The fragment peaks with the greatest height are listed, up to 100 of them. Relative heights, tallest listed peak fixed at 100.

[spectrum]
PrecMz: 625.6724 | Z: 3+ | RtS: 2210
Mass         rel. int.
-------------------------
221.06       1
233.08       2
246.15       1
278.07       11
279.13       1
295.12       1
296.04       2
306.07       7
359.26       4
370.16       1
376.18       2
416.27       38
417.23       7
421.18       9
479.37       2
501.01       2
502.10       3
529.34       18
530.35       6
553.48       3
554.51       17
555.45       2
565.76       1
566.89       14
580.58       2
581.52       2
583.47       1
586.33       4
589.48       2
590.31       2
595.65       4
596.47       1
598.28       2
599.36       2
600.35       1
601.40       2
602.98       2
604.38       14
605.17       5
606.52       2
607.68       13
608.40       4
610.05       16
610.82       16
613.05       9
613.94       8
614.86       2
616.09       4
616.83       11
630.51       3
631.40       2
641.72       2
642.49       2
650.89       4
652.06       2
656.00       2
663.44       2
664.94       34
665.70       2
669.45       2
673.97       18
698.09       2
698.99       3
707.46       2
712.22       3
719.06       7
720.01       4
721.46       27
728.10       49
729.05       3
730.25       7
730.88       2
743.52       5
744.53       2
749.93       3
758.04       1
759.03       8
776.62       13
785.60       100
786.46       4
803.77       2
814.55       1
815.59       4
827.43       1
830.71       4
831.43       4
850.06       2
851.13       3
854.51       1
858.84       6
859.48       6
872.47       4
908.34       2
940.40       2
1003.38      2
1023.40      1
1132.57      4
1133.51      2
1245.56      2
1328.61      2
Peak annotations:
278.07  a2
306.07  b2
359.26  y3
416.27  y4
417.23  y4+i
421.18  b3
529.34  y5
530.35  y5+i
566.89  b9²⁺
630.51  y6
664.94  b11-H2O²⁺
673.97  b11²⁺
721.46  b12-H2O²⁺
728.10  y13²⁺
743.52  y7
744.53  y7+i
759.03  b13²⁺
776.62  y14-H2O²⁺
785.60  y14²⁺
815.59  b14²⁺
851.13  b15²⁺
872.47  y8
1132.57  b9
1133.51  b9+i
1245.56  b10
1328.61  b11-H2O
Top candidate: [Carbamidomethyl]-TFDPTRLDELTLGLAR
Match confidence: 85%
PTMs: carbamidomethylation on the N-terminus; Calculated monoisotopic mass: 1873.9898 Da; Error: +3.0 ppm; Intensity explained: 60%; Backbone bonds with an ion: 10 of 15; Protein's organism: Mycobacterium tuberculosis; Observed mass: 1873.995 Da; Residues the ladder does not order: T1-F2, P4-D8

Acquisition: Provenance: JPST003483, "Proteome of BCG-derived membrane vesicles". Species: Mycobacterium tuberculosis variant bovis BCG. Recorded for this sample: strain: BCG; material: membrane vesicles; extract: SDS-PAGE in-gel tryptic digest. The protease here was trypsin. Measured on LTQ Orbitrap Velos Pro. Fragment masses are of low resolution, good to about 0.5 m/z.